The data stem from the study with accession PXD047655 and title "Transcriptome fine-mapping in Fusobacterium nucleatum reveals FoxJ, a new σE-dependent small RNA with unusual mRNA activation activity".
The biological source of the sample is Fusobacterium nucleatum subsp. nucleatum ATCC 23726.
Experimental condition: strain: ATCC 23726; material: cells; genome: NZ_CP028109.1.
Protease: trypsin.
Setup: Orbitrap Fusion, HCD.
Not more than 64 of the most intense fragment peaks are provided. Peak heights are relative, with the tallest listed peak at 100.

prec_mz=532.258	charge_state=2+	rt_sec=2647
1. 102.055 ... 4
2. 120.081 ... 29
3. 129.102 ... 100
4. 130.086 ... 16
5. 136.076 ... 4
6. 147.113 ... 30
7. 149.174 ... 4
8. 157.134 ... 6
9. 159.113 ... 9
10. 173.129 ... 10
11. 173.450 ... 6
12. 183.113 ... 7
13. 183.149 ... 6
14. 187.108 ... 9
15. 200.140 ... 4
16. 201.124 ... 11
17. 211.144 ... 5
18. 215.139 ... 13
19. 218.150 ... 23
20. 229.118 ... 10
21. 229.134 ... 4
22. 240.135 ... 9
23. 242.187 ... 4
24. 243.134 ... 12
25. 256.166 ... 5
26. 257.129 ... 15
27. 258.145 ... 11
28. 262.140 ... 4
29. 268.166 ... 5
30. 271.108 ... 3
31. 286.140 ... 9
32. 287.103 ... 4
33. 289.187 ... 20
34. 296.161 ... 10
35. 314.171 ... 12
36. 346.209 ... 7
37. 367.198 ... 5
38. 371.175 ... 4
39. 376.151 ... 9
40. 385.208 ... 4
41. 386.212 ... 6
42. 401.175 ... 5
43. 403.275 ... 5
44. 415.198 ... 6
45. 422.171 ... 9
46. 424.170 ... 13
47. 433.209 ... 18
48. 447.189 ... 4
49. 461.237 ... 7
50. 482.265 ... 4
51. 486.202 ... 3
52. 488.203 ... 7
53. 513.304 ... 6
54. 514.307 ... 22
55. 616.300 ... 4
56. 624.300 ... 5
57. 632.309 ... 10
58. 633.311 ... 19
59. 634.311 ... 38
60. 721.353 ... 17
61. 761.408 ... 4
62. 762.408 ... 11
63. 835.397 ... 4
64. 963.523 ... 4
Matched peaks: 147.113 is y1, 346.209 is y3, 461.237 is y4, 624.300 is y5, 721.353 is y6, 835.397 is y7, 229.118 is b2, 129.102 is y1-H2O, 130.086 is y1-NH3, 258.145 is y2-NH3, 201.124 is a2, 136.076 is Imm-Y
Potential peptides:
#1 LDNPYDAQK (prob. 0.99)
Modifications: none | Theoretical neutral mass: 1062.4982 Da | Intensity explained: 32% | Organism: Fusobacterium nucleatum